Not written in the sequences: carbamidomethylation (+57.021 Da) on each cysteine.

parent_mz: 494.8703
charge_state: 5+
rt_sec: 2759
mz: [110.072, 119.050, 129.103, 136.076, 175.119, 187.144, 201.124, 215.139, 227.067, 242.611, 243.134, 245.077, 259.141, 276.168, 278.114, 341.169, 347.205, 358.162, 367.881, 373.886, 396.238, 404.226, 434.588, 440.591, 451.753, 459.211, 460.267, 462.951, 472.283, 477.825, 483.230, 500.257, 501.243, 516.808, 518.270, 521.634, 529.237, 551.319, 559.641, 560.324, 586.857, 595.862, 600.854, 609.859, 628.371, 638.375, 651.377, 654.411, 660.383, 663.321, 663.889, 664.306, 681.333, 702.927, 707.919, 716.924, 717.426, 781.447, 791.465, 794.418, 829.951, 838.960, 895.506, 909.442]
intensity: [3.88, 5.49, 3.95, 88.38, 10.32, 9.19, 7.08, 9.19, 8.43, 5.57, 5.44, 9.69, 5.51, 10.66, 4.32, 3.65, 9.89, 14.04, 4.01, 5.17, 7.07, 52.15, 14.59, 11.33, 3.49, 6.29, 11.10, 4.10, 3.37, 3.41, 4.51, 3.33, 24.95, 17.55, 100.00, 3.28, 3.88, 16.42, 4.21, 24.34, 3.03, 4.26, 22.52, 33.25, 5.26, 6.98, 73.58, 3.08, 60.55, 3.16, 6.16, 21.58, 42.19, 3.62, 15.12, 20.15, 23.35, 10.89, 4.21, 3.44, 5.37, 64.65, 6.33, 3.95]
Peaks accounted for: {"y1": 175.119, "y2": 276.168, "y3": 347.205, "y4": 404.226, "y5": 518.270, "y6": 681.333, "y6(2+)": 341.169, "y7": 794.418, "y8": 909.442, "b6": 654.411, "b7": 791.465, "b7(2+)": 396.238, "b8(2+)": 460.267, "b9(2+)": 516.808, "b10(2+)": 560.324, "b10(3+)": 373.886, "b11(2+)": 609.859, "b12(2+)": 660.383, "b12(3+)": 440.591, "b13(2+)": 716.924, "b14(2+)": 781.447, "b15(2+)": 838.960, "b15(3+)": 559.641, "b16(2+)": 895.506, "y2-NH3": 259.141, "y5-H2O": 500.257, "y5-NH3": 501.243, "y6-H2O": 663.321, "y6-NH3": 664.306, "b8-NH3(2+)": 451.753, "b10-H2O(2+)": 551.319, "b11-H2O(2+)": 600.854, "b12-H2O(2+)": 651.377, "b13-H2O(2+)": 707.919, "b15-H2O(2+)": 829.951, "internal TL-CO": 187.144, "internal LS": 201.124, "internal TL": 215.139, "internal ED-H2O": 227.067, "internal LE": 243.134, "internal ED": 245.077, "internal YN": 278.114, "internal LED": 358.162, "internal TLED": 459.211, "imm. H": 110.072, "imm. Y": 136.076, "b13(2+) M+1": 717.426}
Proposed peptide: RGKNVVHQLSVTLEDLYNGATR [99%]
Modifications: none
Elemental formula: C106H176N34O34
Theoretical neutral mass: 2469.3088 Da
Precursor error: +2.5 ppm
Intensity explained: 91%
Taxon: Homo sapiens
Measured neutral mass: 2469.315 Da
Residues whose order the peaks leave open: R1-V6

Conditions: Taxon: Homo sapiens. Enzyme: trypsin. How were the ions fragmented? By HCD.